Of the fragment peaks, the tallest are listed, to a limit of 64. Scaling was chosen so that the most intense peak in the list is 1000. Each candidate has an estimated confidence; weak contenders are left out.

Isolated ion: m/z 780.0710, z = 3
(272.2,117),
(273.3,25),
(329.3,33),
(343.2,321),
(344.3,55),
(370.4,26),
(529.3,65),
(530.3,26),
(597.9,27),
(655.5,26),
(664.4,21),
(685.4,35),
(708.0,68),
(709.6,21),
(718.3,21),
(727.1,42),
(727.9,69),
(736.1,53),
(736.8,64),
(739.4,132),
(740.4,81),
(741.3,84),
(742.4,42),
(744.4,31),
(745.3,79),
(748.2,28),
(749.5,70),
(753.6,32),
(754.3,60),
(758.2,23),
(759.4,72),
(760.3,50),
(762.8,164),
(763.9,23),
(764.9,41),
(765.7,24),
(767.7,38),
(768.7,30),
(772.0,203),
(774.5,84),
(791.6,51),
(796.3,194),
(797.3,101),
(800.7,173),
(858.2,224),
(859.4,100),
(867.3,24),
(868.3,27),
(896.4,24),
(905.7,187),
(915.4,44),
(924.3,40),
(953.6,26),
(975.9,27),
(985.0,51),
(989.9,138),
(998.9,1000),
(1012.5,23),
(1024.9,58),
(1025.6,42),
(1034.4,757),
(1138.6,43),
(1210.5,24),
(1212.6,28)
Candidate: (+229.16)-VGPGSSGSPGSLDSGAGPLWAPR (0.99)
PTMs: a TMT 6/10/11-plex tag on the N-terminus
Formula: C99[13C]4H161N28[15N]O33
Monoisotopic mass: 2337.1916 Da
Precursor mass error: -0.2 ppm
Share of listed intensity explained: 66%
Bond coverage: 10 of 22
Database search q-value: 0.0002
Protein: Thymidine kinase 2, mitochondrial (Tk2, Q9R088)
Protein positions: 17-39
Organism: Mus musculus
Termini: one end was not made by the enzyme
What each peak is: 272.2 = y2, 329.3 = b1, 343.2 = y3, 529.3 = y4, 530.3 = y4 isotope, 708.0 = b14++, 739.4 = y6, 740.4 = y6 isotope, 741.3 = y15++, 762.8 = b16-H2O++, 772.0 = b16++, 796.3 = y7, 797.3 = y7 isotope, 800.7 = b17++, 896.4 = b19-H2O++, 905.7 = b19++, 989.9 = b20-H2O++ or b20-NH3++, 998.9 = b20++, 1012.5 = b10, 1034.4 = b21++, 1212.6 = b12

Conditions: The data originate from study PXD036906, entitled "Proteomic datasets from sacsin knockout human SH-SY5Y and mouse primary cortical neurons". Source organism: Mus musculus. The peptides result from digestion with trypsin. Acquired with CID fragmentation. MS2 resolution: low (0.5 m/z tolerance).